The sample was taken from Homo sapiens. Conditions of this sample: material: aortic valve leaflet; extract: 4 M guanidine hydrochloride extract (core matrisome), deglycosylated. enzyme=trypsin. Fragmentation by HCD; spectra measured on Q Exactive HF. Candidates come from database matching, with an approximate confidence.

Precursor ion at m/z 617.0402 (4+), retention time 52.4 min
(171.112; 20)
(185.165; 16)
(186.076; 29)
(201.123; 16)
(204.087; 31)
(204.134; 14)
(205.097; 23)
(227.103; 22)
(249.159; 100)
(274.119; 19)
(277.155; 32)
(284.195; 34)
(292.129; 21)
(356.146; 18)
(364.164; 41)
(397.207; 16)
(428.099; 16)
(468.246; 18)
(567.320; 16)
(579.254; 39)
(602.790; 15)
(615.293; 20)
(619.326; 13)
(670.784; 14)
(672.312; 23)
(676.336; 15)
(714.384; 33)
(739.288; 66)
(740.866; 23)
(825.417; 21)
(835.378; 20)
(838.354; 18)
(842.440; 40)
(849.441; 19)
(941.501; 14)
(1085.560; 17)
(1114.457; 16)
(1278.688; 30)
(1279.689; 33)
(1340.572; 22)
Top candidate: YLVALGHAYHPEEFVC[+57.0215]SQC[+57.0215]GK
Probability: 90%
Monoisotopic mass: 2464.1304 Da
Precursor error: +0.5 ppm
Cleavages seen: 9 of 20
From protein: PDZ and LIM domain protein 7 (PDLIM7, Q9NR12)
Protein positions: 293-313
Ion assignments:
ion	m/z
y2	204.134
a2	249.159
b2	277.155
internal LVA	284.195
internal PEE	356.146
y3	364.164
y5	579.254
y11++	670.784
b12++	676.336
y6	739.288
b13++	740.866
y7	838.354
y9	1114.457
y11	1340.572